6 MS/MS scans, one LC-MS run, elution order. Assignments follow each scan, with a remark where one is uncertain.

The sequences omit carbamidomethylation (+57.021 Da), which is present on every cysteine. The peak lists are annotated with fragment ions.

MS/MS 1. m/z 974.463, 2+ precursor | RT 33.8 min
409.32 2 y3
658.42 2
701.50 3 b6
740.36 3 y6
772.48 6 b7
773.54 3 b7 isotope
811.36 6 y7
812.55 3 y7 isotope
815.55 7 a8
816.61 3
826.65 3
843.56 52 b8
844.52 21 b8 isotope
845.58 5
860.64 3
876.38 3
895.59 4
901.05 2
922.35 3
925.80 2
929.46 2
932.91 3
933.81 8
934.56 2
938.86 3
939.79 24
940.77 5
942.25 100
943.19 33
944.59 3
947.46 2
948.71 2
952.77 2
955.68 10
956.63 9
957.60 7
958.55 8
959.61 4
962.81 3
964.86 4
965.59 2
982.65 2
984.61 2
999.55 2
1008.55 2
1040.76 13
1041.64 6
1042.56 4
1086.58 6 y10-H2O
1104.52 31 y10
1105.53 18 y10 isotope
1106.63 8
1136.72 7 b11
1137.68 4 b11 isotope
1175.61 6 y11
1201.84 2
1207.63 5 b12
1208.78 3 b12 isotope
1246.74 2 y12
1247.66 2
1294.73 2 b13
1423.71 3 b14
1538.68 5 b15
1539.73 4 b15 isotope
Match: RQSESIAAPPVASEDM[+15.9949]DK at M+1 (firm, 99%)

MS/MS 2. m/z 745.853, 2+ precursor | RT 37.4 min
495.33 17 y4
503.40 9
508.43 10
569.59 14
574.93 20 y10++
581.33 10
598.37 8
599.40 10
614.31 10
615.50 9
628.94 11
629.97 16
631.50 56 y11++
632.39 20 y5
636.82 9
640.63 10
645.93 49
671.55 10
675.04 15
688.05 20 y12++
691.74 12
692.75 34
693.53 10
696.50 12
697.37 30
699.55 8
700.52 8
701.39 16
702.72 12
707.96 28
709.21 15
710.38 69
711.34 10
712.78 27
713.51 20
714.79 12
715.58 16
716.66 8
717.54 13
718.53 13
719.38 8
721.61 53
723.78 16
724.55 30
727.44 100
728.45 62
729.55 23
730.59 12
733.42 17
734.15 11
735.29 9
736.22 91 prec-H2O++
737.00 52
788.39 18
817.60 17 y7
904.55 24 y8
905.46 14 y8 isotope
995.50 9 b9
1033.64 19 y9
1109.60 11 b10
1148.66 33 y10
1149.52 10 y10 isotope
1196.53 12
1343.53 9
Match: DIIDESGQHNFSK at M+1 (firm, 99%)

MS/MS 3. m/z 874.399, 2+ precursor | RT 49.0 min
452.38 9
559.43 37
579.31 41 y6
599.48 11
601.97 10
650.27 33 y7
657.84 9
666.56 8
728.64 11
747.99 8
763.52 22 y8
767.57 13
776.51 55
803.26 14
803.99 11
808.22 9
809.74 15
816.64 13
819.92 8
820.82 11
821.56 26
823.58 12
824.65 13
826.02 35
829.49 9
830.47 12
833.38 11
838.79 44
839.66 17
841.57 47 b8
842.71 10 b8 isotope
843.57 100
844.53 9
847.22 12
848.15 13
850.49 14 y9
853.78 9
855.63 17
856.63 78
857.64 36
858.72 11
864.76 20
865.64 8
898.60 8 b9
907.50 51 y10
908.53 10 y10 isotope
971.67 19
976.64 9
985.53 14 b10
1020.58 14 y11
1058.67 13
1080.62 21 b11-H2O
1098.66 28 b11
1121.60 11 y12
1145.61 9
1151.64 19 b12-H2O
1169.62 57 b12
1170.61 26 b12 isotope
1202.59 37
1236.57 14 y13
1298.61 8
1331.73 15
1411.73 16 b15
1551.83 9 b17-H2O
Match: SPQAQDTLGSLAGGQTGC (firm, 99%)

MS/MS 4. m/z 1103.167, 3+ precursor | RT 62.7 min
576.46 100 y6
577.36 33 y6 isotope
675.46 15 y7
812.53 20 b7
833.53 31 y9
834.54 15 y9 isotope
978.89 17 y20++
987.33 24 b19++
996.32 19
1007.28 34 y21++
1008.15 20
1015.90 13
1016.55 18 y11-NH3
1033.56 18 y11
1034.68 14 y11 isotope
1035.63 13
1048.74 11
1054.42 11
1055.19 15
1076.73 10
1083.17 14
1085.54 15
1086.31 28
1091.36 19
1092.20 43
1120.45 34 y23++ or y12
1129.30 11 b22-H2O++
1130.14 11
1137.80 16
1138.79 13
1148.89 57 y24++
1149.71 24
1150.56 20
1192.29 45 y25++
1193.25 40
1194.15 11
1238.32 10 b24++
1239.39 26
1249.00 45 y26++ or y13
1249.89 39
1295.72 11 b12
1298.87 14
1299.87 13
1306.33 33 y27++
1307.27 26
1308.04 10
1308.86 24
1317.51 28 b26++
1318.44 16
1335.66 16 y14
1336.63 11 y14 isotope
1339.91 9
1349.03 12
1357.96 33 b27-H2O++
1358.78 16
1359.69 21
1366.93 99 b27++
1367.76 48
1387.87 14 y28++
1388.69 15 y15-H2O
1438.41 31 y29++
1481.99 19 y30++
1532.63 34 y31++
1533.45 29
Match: FPTSTYDLSGPEGPGPFEASQSAESAVPASSSK plus a sodium ion in place of a proton (+21.982 Da), site not determined (good, 90%)

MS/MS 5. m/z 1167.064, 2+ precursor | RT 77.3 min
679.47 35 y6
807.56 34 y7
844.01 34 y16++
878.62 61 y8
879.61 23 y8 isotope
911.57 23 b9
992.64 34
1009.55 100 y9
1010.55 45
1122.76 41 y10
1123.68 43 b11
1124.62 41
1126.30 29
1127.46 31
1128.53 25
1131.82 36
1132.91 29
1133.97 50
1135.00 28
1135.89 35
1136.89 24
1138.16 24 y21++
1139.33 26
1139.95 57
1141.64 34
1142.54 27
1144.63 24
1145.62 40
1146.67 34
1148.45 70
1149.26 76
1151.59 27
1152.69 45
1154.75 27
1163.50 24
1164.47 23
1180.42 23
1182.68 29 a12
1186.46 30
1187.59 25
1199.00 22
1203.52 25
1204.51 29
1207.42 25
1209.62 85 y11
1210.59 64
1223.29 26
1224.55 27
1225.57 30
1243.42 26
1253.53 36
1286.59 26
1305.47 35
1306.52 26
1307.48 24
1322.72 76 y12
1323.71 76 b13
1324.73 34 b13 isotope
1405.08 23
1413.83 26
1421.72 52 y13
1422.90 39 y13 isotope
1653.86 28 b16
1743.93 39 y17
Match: GWETDGPPAVLSIMAQSTSTQR at M+1 (firm, 99%)

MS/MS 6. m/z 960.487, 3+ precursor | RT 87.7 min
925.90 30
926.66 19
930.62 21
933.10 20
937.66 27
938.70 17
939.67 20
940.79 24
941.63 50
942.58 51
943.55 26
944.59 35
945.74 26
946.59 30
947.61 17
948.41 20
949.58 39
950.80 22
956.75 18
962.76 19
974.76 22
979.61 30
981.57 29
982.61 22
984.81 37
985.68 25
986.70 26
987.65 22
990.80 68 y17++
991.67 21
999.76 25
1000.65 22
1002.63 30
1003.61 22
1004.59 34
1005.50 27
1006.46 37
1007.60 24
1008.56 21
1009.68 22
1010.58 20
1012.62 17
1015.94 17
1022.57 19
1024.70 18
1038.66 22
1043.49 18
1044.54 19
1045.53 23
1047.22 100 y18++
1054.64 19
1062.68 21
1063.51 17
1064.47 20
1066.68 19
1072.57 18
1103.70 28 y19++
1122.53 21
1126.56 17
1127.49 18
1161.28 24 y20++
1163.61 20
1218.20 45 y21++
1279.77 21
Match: VDDLNDLLEDSVEPIILVHEDIPM[+15.9949]K at M+2 (tentative, 60%)

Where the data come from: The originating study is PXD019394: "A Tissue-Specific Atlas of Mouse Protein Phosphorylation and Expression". This sample is of Mus musculus origin. Tissue protein extracts separated by SDS-PAGE (65 µg), gel slices digested in-gel with trypsin; phosphopeptides enriched by SCX fractionation and IMAC; LC-MS/MS on LTQ-Velos-Orbitrap. Recorded for this sample: run type: fraction series; material: brain; extract: whole proteome, in-gel tryptic digest; fraction: 1. Digestion of the proteins employed trypsin. Fragmentation = CID. Fragment tolerance: 0.5 m/z.